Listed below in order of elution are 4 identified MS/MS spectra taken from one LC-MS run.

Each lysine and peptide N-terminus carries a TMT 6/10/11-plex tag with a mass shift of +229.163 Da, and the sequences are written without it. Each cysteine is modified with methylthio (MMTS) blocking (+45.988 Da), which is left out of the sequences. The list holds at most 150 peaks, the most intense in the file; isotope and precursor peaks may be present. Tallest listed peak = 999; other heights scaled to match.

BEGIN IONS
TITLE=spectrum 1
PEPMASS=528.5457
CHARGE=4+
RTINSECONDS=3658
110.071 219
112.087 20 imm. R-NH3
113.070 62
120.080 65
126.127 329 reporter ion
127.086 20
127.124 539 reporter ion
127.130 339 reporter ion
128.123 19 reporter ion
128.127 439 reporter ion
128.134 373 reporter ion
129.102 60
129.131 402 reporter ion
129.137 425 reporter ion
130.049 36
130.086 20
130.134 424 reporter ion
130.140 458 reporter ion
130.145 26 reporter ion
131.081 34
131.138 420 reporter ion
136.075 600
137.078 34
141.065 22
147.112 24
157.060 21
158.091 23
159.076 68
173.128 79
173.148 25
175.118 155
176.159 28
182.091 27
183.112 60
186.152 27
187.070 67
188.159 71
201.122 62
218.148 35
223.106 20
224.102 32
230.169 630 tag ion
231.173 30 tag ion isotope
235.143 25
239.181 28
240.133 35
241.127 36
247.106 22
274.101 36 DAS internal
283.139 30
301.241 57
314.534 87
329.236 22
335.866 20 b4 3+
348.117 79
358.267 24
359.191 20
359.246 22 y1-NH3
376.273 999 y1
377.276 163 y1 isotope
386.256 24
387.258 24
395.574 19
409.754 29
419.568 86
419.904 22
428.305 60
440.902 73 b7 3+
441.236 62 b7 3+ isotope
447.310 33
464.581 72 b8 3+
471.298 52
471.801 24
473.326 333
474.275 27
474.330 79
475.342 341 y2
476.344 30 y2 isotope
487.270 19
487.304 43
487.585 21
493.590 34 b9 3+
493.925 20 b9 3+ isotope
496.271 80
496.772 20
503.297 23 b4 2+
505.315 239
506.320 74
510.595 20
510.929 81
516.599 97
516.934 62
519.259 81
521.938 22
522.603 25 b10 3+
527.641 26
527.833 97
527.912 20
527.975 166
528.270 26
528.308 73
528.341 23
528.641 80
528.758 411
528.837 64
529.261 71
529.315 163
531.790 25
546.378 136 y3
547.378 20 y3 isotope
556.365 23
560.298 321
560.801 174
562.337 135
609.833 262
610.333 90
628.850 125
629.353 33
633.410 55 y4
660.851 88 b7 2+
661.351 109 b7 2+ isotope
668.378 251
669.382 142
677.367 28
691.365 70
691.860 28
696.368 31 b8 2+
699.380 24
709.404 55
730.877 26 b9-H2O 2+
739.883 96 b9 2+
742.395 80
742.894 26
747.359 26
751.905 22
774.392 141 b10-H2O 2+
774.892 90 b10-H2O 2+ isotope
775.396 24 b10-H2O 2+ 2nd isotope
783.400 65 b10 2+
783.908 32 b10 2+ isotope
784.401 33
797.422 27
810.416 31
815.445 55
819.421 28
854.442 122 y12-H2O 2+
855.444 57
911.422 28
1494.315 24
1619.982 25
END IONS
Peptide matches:
* RKM(+15.99)DEADASSAVK (prob. 0.99)

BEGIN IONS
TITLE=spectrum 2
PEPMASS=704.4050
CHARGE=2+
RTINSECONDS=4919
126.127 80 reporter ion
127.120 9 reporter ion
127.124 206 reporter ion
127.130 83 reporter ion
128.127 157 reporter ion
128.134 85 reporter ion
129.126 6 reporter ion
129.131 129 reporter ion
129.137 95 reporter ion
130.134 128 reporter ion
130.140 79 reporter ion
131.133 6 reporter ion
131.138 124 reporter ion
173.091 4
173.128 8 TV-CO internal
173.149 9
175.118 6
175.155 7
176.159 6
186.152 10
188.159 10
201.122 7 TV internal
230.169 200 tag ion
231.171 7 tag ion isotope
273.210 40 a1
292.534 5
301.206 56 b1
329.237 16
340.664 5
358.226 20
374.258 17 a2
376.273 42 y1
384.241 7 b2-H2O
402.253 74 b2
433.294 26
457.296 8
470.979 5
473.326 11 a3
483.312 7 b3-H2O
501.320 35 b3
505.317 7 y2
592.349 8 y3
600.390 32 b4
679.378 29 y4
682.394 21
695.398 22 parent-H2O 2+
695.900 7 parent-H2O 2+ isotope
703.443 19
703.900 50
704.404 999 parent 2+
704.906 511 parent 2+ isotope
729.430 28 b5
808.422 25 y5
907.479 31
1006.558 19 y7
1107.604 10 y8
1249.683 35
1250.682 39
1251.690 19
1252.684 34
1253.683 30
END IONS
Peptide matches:
* ATVVESSEK (prob. 0.99)

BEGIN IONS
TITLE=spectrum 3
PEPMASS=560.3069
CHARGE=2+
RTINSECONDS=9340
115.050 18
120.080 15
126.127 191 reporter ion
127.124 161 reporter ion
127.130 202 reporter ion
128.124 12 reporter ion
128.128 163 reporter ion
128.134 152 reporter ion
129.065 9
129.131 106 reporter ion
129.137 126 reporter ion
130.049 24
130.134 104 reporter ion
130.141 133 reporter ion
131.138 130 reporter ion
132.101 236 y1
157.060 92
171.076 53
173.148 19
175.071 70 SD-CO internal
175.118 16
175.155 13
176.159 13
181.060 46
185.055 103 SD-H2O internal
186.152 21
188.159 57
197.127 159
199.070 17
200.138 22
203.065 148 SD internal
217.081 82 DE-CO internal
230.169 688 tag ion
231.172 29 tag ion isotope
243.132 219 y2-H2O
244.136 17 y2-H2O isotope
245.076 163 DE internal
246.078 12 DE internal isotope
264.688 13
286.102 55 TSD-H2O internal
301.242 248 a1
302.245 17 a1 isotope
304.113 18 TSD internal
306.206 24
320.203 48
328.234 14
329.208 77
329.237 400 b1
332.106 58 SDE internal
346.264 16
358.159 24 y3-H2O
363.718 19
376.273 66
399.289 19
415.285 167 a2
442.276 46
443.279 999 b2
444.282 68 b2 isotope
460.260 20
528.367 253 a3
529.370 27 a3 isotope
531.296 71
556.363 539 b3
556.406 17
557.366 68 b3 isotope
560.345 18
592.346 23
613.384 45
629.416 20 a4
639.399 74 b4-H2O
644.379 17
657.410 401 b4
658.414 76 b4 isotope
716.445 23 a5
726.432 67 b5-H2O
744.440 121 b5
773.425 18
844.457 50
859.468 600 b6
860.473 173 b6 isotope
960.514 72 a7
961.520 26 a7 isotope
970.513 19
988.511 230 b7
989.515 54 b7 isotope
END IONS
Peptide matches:
* VNITSDEL (prob. 0.99)

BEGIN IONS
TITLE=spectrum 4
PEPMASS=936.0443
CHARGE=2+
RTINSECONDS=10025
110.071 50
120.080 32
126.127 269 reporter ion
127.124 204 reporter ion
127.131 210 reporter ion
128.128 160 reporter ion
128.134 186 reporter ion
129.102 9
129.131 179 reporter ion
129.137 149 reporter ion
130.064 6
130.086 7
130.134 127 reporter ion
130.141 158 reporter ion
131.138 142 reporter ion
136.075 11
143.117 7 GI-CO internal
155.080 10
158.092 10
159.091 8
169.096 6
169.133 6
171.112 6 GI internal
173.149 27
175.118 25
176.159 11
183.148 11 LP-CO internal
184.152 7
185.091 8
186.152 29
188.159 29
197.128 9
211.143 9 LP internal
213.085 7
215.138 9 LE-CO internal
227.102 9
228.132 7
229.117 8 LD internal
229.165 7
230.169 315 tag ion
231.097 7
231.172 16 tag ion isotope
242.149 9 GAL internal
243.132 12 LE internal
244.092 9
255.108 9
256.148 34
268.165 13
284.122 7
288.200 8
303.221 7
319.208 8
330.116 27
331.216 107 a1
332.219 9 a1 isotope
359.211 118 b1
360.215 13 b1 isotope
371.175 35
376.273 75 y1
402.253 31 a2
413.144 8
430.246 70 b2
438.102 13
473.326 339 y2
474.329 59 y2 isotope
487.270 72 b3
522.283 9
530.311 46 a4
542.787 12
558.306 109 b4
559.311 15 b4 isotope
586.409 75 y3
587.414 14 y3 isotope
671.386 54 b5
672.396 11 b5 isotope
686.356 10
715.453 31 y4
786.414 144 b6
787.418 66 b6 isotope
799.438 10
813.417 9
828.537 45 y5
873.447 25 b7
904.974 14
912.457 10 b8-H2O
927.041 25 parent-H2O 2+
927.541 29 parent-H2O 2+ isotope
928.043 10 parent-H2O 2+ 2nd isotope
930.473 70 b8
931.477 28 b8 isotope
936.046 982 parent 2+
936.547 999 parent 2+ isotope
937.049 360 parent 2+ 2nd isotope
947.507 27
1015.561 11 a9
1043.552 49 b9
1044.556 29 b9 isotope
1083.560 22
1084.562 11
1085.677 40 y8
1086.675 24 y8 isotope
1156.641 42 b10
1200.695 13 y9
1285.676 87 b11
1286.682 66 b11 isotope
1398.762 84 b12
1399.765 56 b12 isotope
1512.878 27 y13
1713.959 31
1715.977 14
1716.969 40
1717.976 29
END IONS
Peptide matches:
* EAGALDSGILELPK (prob. 0.99)

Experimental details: Organisms in this study: Mus musculus and Rattus norvegicus. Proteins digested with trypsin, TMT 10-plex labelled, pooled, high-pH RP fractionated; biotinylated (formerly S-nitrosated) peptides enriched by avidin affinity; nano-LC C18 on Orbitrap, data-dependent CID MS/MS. Protease: trypsin. Instrument = Q Exactive HF.